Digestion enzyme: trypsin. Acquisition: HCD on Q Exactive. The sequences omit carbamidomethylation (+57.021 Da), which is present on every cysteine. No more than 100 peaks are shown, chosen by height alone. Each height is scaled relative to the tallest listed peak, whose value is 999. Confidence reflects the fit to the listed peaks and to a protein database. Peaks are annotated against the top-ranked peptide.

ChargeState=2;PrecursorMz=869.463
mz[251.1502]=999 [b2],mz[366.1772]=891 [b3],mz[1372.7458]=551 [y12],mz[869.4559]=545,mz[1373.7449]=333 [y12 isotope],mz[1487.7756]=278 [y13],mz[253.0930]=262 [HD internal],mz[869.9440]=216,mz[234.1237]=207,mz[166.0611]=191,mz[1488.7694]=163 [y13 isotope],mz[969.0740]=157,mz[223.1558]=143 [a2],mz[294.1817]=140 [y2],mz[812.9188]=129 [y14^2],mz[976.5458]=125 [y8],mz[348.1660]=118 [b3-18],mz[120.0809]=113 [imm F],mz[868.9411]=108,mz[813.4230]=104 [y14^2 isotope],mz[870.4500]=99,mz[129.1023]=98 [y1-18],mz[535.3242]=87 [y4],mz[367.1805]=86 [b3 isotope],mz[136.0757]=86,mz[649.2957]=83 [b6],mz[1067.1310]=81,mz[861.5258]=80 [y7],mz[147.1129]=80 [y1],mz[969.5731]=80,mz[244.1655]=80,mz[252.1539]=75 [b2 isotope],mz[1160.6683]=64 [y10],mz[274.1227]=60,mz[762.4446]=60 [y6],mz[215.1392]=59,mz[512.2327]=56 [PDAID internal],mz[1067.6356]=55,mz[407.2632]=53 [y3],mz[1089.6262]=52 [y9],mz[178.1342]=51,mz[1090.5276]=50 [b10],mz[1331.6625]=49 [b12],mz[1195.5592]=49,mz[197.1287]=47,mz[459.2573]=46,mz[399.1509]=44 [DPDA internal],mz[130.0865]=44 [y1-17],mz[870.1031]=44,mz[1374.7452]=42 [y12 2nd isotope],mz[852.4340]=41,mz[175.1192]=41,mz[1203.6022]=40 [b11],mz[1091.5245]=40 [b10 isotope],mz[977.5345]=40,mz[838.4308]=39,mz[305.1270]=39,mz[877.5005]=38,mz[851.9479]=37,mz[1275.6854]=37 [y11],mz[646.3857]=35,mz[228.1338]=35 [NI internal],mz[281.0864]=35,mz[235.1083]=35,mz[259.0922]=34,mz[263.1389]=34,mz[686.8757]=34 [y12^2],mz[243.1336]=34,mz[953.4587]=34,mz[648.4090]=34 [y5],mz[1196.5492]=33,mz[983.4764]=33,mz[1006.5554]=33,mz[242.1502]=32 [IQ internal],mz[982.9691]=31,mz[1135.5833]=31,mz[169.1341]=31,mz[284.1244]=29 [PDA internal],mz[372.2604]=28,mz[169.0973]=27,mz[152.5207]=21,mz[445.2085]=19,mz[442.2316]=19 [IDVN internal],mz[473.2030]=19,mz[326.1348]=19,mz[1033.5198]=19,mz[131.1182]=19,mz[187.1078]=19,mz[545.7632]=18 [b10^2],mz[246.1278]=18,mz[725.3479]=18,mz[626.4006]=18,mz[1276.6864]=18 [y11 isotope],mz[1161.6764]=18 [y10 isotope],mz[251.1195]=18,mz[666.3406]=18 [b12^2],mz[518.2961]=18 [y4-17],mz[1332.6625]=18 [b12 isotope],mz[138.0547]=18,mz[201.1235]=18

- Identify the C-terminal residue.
  Lysine, written K.

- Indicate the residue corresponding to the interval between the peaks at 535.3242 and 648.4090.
  The gap comes to 113.0848. The residue that fits is leucine or isoleucine (L/I), residue mass 113.0841.

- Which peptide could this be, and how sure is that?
  LHDPDAIDVNIQIFK [confident, 99%]

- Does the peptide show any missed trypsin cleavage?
  No missed cleavages.